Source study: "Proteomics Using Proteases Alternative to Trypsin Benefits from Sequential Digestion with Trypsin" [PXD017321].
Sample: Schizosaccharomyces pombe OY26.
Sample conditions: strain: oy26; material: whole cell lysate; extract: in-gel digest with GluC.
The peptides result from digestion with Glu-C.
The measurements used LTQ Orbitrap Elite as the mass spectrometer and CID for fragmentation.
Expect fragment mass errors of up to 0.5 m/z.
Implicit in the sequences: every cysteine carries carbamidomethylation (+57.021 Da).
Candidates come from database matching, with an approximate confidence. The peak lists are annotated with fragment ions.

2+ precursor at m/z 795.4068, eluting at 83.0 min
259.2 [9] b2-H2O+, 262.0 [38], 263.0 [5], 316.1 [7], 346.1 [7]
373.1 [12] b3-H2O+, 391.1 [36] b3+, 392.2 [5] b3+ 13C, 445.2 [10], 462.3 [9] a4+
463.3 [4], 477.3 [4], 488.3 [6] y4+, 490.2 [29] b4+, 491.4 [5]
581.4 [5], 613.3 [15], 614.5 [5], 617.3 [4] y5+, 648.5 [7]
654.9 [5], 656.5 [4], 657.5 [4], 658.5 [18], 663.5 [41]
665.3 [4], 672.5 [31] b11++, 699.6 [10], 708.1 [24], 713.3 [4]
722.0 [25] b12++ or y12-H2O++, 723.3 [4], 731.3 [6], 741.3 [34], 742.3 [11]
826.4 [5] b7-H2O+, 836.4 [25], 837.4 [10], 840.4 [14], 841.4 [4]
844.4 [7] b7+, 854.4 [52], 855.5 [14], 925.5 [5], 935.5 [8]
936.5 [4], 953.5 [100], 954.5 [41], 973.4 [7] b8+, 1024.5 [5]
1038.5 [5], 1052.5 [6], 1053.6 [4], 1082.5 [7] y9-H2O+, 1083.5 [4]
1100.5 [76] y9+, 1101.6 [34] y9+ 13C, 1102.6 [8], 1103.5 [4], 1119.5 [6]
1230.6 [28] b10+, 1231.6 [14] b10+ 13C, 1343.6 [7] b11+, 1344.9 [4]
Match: [+42.0106]-SFNVPKEEEKIVE (0.99)
Modifications: acetylation on the N-terminus; Error: +0.4 ppm; Matched intensity: 37%; Backbone bonds with an ion: 7 of 12; Protein: Isoleucine--tRNA ligase, cytoplasmic (irs1, O13651); Protein positions: 2-14; Taxon: Schizosaccharomyces pombe; Observed mass: 1588.799 Da